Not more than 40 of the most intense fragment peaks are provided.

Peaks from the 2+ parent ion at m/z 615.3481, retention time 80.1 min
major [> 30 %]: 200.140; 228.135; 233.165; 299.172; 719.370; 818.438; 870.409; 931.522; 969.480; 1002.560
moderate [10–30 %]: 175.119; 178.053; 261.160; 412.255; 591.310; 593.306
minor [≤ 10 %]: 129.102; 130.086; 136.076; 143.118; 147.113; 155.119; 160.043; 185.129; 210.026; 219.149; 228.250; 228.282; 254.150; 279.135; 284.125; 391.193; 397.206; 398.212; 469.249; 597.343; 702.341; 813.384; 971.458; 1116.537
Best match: [Carbamidomethyl]-GLALVQSLSER
Estimated probability: 65%
Other contenders: another sequence or form, probability 35%
Fragment assignments:
  175.12 y1
  185.13 int(LA)
  200.14 a2
  228.14 b2
  299.17 b3
  391.19 y3
  412.26 b4
  591.31 y5
  702.34 y6-NH3
  719.37 y6
  818.44 y7
  931.52 y8
  1002.56 y9

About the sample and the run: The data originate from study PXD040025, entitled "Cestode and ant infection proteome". The sample comes from Temnothorax nylanderi. Proteins were cut into peptides with trypsin. Spectra were recorded on Q Exactive HF using HCD fragmentation.